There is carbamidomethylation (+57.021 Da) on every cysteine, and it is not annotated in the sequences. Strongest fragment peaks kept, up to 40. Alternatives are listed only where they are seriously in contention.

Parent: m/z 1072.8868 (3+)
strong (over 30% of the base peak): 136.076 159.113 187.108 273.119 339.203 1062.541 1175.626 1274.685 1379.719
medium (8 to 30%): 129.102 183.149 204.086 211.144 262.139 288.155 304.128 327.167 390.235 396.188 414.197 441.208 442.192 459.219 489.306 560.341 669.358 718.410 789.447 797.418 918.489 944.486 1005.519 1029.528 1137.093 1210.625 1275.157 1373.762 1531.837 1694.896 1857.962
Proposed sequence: SVTGNPLQFSQSLYYGTVVLGSEAGTAVKDK
Assignment confidence: 99%
Mods: none; Calculated mass: 3215.6350 Da; Precursor error: +1.1 ppm; Backbone bonds with an ion: 21 of 30; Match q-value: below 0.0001
Peak annotations:
- 129.102: y(1)-H2O
- 136.076: Y immonium
- 159.113: a(2)
- 183.149: int(PL-CO)
- 187.108: b(2)
- 211.144: int(PL)
- 262.139: y(2)
- 273.119: int(TGN)
- 288.155: b(3)
- 327.167: b(4)-H2O
- 339.203: int(PLQ)
- 390.235: y(3)
- 441.208: b(5)-H2O
- 442.192: b(5)-NH3
- 459.219: b(5)
- 489.306: y(4)
- 560.341: y(5)
- 669.358: b(7)
- 718.410: y(7)
- 789.447: y(8)
- 797.418: b(8)
- 918.489: y(9)
- 944.486: b(9)
- 1005.519: y(10)
- 1062.541: y(11)
- 1137.093: y(22)²⁺
- 1175.626: y(12)
- 1210.625: y(23)²⁺
- 1274.685: y(13)
- 1373.762: y(14)
- 1379.719: y(26)²⁺
- 1531.837: y(16)
- 1694.896: y(17)
- 1857.962: y(18)

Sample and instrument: The sample derives from Mus musculus. Sample details: genotype: wild type; material: intestine; extract: integral membrane fraction (carbonate-extracted); time: adult. Proteolysis: trypsin.